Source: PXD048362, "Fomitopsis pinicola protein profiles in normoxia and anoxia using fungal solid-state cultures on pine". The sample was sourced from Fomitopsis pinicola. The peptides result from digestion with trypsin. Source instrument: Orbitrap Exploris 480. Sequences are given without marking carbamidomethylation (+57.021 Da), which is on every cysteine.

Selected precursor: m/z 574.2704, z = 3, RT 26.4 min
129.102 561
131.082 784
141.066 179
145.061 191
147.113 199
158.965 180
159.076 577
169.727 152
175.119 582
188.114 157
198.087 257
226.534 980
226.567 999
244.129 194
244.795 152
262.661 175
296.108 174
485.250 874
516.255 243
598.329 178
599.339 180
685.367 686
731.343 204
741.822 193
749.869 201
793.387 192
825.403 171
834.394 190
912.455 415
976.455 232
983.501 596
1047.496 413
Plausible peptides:
1. ASGTNDKAGSM[+15.9949]SIFYR | 90%
Modifications: oxidation on M11 | Molecular formula: C72H113N21O26S | Error: +0.4 ppm | Share of listed intensity explained: 49% | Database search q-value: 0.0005 | Observed mass: 1719.789 Da | Stretches of unproven order: A1-S2, G3-K7, G9-M11, F14-Y15
Assignments: y3 485.250, a2 131.082, y5 685.367, y1 175.119, b2 159.076, y8-CH4SO 912.455, y9 1047.496, b3-H2O 198.087, y8 976.455, internal DK 244.129, internal SG 145.061, b2-H2O 141.066, y4 598.329